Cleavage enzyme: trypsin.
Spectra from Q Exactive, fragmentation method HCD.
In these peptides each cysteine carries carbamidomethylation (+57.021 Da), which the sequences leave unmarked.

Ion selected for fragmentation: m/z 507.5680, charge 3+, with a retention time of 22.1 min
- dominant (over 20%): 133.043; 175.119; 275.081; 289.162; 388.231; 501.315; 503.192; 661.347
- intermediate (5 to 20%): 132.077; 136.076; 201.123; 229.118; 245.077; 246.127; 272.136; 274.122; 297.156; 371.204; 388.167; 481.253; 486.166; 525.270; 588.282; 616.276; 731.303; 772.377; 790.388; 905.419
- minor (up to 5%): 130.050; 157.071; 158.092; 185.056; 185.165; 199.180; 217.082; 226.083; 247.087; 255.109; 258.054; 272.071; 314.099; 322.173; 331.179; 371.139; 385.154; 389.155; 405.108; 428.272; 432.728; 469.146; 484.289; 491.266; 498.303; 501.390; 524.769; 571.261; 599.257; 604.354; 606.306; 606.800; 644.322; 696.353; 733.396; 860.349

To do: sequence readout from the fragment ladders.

Precursor m/z = 507.5680, charge = 3+, neutral mass = 1519.682 Da.

y series | from C-terminus | start H2O + H+ (19.018):
y1 175.119: +156.101 = R
y2 289.162: +114.043 = N
y3 388.231: +99.069 = V
y4 501.315: +113.084 = L/I
y5 661.347: +160.032 = C(+57.02)
y6 790.388: +129.041 = E
y7 905.419: +115.031 = D
What remains between the final y ion and the whole peptide (MH+)? 615.27 = a gap, left open

From a start of one proton (1.007), the b ions read from the N-terminal end:
b2 275.081: +274.074 = perhaps C(+57.02) + N (order unknown)
b3 388.167: +113.086 = L/I
b4 503.192: +115.025 = D
b5 616.276: +113.084 = L/I
b6 731.303: +115.027 = D
b7 860.349: +129.046 = E

That gives {274.074}LDLDECLVNR; these steps do not settle the rest. Mass does not tell L from I, so L stands for either.

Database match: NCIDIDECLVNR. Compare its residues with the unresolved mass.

274.074: NC[Carbamidomethyl], 274.074 by calculation
Peptide mass: 1519.676 Da (calculated).

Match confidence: confident, 99%
Labelled peaks:
y3: 388.231
y4: 501.315
b2: 275.081
b4: 503.192
y5: 661.347
y2: 289.162
Imm-C(cam): 133.043
y1: 175.119
b3: 388.167
b5: 616.276
y2-NH3: 272.136
b6: 731.303
int DE: 245.077
y6: 790.388
int CI-CO: 246.127
y3-NH3: 371.204
y7: 905.419
b4-NH3: 486.166
y6-H2O: 772.377
int ID-CO: 201.123
int CI: 274.122
int ID: 229.118
a5: 588.282
a2: 247.087
y5-NH3: 644.322
b3-NH3: 371.139
y1-NH3: 158.092
b7: 860.349
y4-NH3: 484.289
b2-NH3: 258.054
int DE-CO: 217.082
int DEC: 405.108
y5++: 331.179